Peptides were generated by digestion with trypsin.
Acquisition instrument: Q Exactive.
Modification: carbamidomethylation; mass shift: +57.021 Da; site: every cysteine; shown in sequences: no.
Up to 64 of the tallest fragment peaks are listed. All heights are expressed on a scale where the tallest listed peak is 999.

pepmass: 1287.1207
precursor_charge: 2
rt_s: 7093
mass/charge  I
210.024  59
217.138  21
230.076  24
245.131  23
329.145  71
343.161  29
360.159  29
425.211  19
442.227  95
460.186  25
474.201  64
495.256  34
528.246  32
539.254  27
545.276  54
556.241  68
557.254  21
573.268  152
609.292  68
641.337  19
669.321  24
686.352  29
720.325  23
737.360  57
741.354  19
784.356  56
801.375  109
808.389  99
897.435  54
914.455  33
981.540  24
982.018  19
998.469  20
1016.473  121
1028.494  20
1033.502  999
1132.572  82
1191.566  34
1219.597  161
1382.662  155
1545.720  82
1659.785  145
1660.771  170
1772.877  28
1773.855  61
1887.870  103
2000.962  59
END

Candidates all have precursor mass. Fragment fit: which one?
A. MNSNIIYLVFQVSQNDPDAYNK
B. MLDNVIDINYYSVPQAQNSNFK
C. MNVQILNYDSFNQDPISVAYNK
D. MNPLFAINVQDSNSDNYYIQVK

B

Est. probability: 0.99
Peak labels:
mz,ion
217.138,a2
230.076,int. DN
245.131,b2
329.145,int. DNV
343.161,int. LDN
360.159,b3
425.211,int. PQAQ
442.227,int. LDNV
474.201,b4
495.256,y4
539.254,int. PQAQN
545.276,a5
556.241,b5-NH3
573.268,b5
609.292,y5
669.321,b6-NH3
686.352,b6
720.325,y6-NH3
737.360,y6
784.356,b7-NH3
801.375,b7
808.389,y7
897.435,b8-NH3
914.455,b8
1016.473,y9-NH3
1028.494,b9
1033.502,y9
1132.572,y10
1191.566,b10
1219.597,y11
1382.662,y12
1545.720,y13
1659.785,y14
1772.877,y15
1887.870,y16
2000.962,y17